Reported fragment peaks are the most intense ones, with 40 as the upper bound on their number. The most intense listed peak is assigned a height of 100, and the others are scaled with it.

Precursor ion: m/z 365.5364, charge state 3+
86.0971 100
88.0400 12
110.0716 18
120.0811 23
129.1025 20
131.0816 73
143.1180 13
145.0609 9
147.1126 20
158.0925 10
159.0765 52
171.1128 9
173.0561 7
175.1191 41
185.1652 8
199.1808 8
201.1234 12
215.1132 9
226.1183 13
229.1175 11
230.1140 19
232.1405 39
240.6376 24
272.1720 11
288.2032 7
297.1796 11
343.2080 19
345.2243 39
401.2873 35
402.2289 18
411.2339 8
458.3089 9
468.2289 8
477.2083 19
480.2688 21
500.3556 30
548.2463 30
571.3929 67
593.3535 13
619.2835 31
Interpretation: ELDHAALIGR (fairly confident)
Theoretical neutral mass: 1093.5880 Da
Precursor error: -0.6 ppm
Backbone bonds with an ion: 4 of 9
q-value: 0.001
Organism: Frankia alni
Annotated peaks:
y1 175.12
y2 232.14
y3 345.22
y4 458.31
y1-NH3 158.09
y2-NH3 215.11
b4-H2O 477.21
b5-H2O 548.25
b6-H2O 619.28
L/I immonium 86.10
D immonium 88.04
H immonium 110.07

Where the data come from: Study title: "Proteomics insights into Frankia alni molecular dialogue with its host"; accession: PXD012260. The sample derives from Frankia alni ACN14a. Digest: trypsin. The experiment used Q Exactive as its mass spectrometer.